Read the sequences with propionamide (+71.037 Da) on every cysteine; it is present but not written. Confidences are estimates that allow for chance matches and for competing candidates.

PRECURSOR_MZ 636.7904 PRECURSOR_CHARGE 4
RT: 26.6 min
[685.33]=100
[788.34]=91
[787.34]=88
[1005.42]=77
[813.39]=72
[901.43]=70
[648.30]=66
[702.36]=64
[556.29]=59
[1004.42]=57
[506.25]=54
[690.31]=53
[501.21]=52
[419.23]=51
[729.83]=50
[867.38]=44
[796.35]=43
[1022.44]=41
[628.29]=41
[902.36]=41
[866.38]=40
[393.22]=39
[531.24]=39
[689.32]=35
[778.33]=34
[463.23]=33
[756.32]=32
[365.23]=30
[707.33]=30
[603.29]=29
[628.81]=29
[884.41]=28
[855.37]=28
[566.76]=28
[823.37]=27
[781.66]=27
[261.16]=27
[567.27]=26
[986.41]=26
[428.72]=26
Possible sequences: no confident match

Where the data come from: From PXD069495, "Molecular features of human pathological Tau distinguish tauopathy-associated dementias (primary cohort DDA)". organism=Homo sapiens. The sample: material: cerebral cortex; clinical group: chronic traumatic encephalopathy; extract: sarkosyl-insoluble fraction. The peptides come from proteins digested with trypsin. Note that the instrument was timsTOF Pro.